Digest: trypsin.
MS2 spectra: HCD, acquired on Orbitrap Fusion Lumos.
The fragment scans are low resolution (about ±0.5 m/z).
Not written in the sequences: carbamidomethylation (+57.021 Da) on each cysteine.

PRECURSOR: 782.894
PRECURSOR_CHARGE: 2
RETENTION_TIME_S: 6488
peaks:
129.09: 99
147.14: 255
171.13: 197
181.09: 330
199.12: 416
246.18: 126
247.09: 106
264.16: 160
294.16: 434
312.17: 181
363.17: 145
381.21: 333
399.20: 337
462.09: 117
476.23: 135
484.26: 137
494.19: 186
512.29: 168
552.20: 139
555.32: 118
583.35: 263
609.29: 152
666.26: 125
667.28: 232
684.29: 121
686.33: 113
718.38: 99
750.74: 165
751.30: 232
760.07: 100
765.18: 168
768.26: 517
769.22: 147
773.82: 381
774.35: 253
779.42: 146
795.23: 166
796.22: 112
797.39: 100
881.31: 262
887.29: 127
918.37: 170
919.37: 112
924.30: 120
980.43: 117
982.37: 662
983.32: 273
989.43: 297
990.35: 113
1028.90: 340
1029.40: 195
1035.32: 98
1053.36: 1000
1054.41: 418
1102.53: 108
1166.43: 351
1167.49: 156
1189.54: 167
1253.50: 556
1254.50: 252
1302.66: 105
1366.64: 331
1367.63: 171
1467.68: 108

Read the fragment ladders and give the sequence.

Converting the precursor at m/z 782.894 (2+) to neutral mass gives 1563.773 Da.

y ladder, starting at 19.018 for water plus a proton, read from the C-terminus:
y1 147.14: +128.12 = K/Q
y2 294.16: +147.02 = possibly F, or M(+15.99)
y4 552.20: +258.04 = possibly E + E
y5 667.28: +115.08 = D
y6 768.26: +100.98 = T
y7 881.31: +113.05 = L/I
y8 982.37: +101.06 = T
y9 1053.36: +70.99 = A
y10 1166.43: +113.07 = L/I
y11 1253.50: +87.07 = S
y12 1366.64: +113.14 = L/I
y13 1467.68: +101.04 = T
What remains between the final y ion and the whole peptide (MH+)? 97.10 = P

b series (read from the N-terminus; start 1.007, a proton):
b2 199.12: +198.11 = possibly P + T, or V + V (order not shown)
b3 312.17: +113.05 = L/I
b4 399.20: +87.03 = S
b5 512.29: +113.09 = L/I
b6 583.35: +71.06 = A
b7 684.29: +100.94 = T

Combined: PTLSLATLTD[gap 258.04][gap 147.02](K/Q). These steps give only the mass of each gap. Read L as L or I.

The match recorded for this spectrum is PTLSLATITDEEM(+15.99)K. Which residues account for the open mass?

258.04 = EE (calculated 258.085)
147.02 = M(+15.99) (calculated 147.035)
The peptide's calculated mass is 1563.770 Da.

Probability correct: 99%
Explained peaks: 129.09 [y_1-18], 147.14 [y_1], 171.13 [a_2], 181.09 [b_2-18], 199.12 [b_2], 294.16 [y_2], 312.17 [b_3], 381.21 [b_4-18], 399.20 [b_4], 484.26 [a_5], 494.19 [b_5-18], 512.29 [b_5], 552.20 [y_4], 555.32 [a_6], 583.35 [b_6], 666.26 [b_7-18], 667.28 [y_5], 684.29 [b_7], 751.30 [y_6-17], 768.26 [y_6], 769.22 [y_6 13C], 773.82 [precursor-18^2], 779.42 [b_8-18], 881.31 [y_7], 982.37 [y_8], 983.32 [y_8 13C], 1053.36 [y_9], 1054.41 [y_9 13C], 1166.43 [y_10], 1167.49 [y_10 13C], 1253.50 [y_11], 1254.50 [y_11 13C], 1366.64 [y_12], 1367.63 [y_12 13C], 1467.68 [y_13]